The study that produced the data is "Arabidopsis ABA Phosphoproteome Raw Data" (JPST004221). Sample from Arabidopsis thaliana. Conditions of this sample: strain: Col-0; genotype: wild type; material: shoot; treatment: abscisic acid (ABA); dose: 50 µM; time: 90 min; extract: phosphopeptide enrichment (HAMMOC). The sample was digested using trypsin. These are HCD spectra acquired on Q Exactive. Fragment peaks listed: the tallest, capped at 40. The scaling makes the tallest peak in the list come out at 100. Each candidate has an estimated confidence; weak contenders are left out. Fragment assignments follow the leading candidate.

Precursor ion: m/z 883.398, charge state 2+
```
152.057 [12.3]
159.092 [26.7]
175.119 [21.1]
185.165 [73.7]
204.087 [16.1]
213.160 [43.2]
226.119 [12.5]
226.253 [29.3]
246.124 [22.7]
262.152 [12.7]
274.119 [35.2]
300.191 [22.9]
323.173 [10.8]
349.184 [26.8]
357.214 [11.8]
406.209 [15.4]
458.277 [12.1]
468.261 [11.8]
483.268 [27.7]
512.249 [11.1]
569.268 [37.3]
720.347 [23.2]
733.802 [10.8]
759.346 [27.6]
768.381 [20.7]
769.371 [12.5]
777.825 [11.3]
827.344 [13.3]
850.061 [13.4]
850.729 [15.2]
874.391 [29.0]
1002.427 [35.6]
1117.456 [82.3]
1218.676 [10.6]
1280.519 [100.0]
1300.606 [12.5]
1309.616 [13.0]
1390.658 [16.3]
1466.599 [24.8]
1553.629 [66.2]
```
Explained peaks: y1 +R 175.12 | y2 +S 262.15 | y3 +S 349.18 | y4 +Y 512.25 | y5 +G 569.27 | y6 +W(kyn) 759.35 | y8 +NE 1002.43 | y9 +D 1117.46 | y10 +Y 1280.52 | y11 +W 1466.60 | y11^2 733.80 | y12 +S 1553.63 | b2 +LV 213.16 | b3 +S 300.19 | b4-H2O 468.26 | a2 185.17 | p-H2O^2 874.39 | int(SW-CO) 246.12 | int(SW) 274.12 | immonium W 159.09
What it could be:
- LVSWYDNEW(kyn)GYSSR, 90%
Modifications: oxidation to kynurenine on W9
Molecular formula: C80H108N20O26
Calculated monoisotopic mass: 1764.7744 Da
Intensity explained: 70%
Cleavages seen: 11 of 13
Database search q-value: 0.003
Residues the ladder does not order: L1-V2, N7-E8